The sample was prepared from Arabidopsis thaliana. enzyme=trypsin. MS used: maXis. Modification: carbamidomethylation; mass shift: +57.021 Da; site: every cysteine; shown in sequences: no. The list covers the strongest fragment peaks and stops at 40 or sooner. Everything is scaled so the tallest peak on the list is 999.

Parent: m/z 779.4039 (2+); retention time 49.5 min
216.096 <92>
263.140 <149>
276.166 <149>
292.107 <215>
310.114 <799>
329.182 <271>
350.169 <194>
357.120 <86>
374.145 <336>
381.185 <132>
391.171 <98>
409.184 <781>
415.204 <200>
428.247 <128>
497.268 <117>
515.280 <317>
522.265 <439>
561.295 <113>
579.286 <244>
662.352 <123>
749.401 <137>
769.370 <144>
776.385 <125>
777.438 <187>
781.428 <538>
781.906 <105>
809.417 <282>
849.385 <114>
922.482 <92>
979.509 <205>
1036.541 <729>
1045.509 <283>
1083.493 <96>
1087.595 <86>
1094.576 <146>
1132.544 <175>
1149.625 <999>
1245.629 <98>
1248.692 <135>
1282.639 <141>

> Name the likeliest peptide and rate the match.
{"GDHVLGGLFTGIDTR": "99%"}

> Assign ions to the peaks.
{"276.166": "y2", "292.107": "b3-H2O", "310.114": "b3", "381.185": "a4", "391.171": "b4-H2O", "409.184": "b4", "522.265": "b5", "561.295": "y5", "579.286": "b6", "662.352": "y6", "749.401": "b8", "809.417": "y7", "922.482": "y8", "979.509": "y9", "1036.541": "y10", "1149.625": "y11", "1248.692": "y12", "1282.639": "b13"}

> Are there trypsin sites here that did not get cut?
None present.